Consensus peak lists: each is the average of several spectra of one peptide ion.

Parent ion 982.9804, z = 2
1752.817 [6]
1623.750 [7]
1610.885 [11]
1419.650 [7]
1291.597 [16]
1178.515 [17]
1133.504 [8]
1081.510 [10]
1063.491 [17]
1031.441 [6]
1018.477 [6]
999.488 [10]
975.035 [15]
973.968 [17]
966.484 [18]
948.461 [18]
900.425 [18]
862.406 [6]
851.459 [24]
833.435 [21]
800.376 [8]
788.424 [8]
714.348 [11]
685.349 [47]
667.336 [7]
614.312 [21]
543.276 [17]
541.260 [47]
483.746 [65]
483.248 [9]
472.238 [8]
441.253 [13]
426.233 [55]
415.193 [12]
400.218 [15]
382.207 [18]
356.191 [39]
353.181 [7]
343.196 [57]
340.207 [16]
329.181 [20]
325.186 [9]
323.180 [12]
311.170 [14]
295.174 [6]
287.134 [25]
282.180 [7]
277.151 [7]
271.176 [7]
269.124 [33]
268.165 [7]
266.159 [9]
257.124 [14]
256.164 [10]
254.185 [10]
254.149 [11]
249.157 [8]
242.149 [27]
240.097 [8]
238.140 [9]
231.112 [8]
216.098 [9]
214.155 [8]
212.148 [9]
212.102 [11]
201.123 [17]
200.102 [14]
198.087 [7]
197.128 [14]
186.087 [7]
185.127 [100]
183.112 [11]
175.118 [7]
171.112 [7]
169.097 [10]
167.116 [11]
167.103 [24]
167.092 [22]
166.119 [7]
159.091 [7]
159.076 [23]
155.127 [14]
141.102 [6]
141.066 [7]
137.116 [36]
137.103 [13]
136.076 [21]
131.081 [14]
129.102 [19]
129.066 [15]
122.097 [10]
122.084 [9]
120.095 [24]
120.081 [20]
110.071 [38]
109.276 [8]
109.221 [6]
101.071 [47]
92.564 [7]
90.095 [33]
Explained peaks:
  185.127 y1 +R(+10.01)
  256.164 y2 +A
  343.196 y3 +S
  472.238 y4 +E
  543.276 y5 +A
  614.312 y6 +A
  685.349 y7 +A
  851.459 y8 +R(+10.01)
  966.484 y9 +D
  483.746 y9++
  1081.510 y10 +D
  541.260 y10++
  862.406 y16++
  129.066 b2 +GA
  242.149 b3 +I
  329.181 b4 +S
  400.218 b5 +A
  167.116 y1-H2O
  325.186 y3-H2O
  667.336 y7-H2O
  1063.491 y10-H2O
  311.170 b4-H2O
  382.207 b5-H2O
  101.071 a2
  214.155 a3
  973.968 parent-H2O++
  131.081 SA-CO internal
  141.066 SA-H2O internal
  159.076 SA internal
  183.112 IS-H2O internal
  200.102 AQ internal
  201.123 IS internal
  257.124 QQ internal
  269.124 SAQ-H2O internal
  287.134 SAQ internal
  353.181 DR(+10.01)A internal
  415.193 SAQQ internal
Call: GAISAQQLDDDR(+10.01)AAAESAR(+10.01)
Probability: 0.99
Modified residues: a heavy SILAC label on R12 and a heavy SILAC label on R19
Share of listed intensity explained: 50%
Cleavages seen: 14 of 18

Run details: Biological source: Escherichia coli. Fragmentation used: HCD.